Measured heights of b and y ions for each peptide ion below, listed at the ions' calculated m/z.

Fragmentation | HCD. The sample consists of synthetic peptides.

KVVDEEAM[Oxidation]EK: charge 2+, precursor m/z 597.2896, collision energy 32
147.113/5(y1) 228.171/17(b2)
276.155/6(y2) 327.239/6(b3)
423.191/5(y3) 442.266/7(b4)
494.228/13(y4) 623.271/11(y5)
752.313/22(y6) 867.340/40(y7)
966.408/100(y8) 1065.477/47(y9)

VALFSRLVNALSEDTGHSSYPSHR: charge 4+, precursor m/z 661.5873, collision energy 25
171.113/25(b2) 175.119/6(y1)
284.197/8(b3) 394.245/4(b7^2)
485.728/4(y8^2) 496.263/6(y4)
500.801/6(b9^2) 536.319/10(b10^2)
564.763/4(y10^2) 622.276/9(y11^2)
662.341/55(b19^3) 686.797/9(y12^2)
709.351/11(y19^3) 730.313/56(y13^2)
738.361/23(y20^3) 786.856/15(y14^2)
787.384/73(y21^3) 787.482/6(b7)
822.374/3(y15^2) 825.079/100(y22^3)
833.390/5(y7) 848.758/37(y23^3)
879.396/18(y16^2) 886.551/6(b8)
949.492/4(b18^2) 1071.631/5(b10)

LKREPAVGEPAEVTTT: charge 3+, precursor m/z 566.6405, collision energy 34
120.066/37(y1) 221.113/42(y2)
242.186/1(b2) 312.695/1(b5^2)
322.161/4(y3) 348.214/11(b6^2)
397.748/17(b7^2) 398.287/2(b3)
426.259/5(b8^2) 490.780/55(b9^2)
527.330/8(b4) 539.306/23(b10^2)
574.825/56(b11^2) 639.346/100(b12^2)
688.880/16(b13^2) 695.420/20(b6)
739.404/6(b14^2) 789.928/1(b15^2)
794.488/23(b7) 851.510/14(b8)
980.552/64(b9) 1148.642/4(b11)
1277.685/8(b12)

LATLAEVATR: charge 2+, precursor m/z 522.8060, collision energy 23
175.119/7(y1) 185.128/100(b2)
276.167/22(y2) 286.176/74(b3)
323.680/2(y6^2) 347.204/33(y3)
380.222/6(y7^2) 399.260/22(b4)
430.745/94(y8^2) 446.272/32(y4)
466.264/6(y9^2) 470.297/17(b5)
575.315/53(y5) 599.340/5(b6)
646.352/94(y6) 698.408/3(b7)
759.436/27(y7) 769.445/2(b8)
860.484/52(y8) 931.521/11(y9)

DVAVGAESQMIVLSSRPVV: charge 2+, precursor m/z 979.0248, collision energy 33
215.103/63(b2) 217.155/1(y2)
286.140/100(b3) 314.207/14(y3)
385.208/11(b4) 442.230/8(b5)
470.309/11(y4) 513.267/11(b6)
557.341/20(y5) 642.309/8(b7)
644.373/61(y6) 729.341/4(b8)
757.457/59(y7) 856.525/60(y8)
857.400/2(b9) 969.609/37(y9)
988.440/7(b10) 1100.650/32(y10)
1228.708/16(y11) 1315.740/29(y12)
1444.783/16(y13) 1515.820/4(y14)
1572.841/13(y15)

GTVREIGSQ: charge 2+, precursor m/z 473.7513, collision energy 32
147.076/100(y1) 159.076/10(b2)
234.108/36(y2) 291.130/8(y3)
414.246/13(b4) 543.289/43(b5)
656.373/43(b6) 689.358/19(y6)
713.394/76(b7) 788.426/18(y7)
800.426/55(b8)

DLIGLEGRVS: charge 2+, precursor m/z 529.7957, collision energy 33
229.118/29(b2) 342.202/3(b3)
361.219/2(y3) 399.224/6(b4)
415.740/2(y8^2) 418.241/20(y4)
547.283/22(y5) 660.367/12(y6)
717.389/100(y7) 830.473/27(y8)

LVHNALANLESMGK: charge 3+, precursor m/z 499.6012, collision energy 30
147.113/47(y1) 204.134/51(y2)
213.160/4(b2) 324.695/4(b6^2)
335.175/21(y3) 350.219/9(b3)
417.235/6(b8^2) 422.207/100(y4)
464.262/16(b4) 535.299/93(b5)
551.249/93(y5) 648.383/54(b6)
664.333/53(y6) 675.845/14(b13^2)
719.420/31(b7) 778.376/41(y7)
833.463/43(b8) 849.413/20(y8)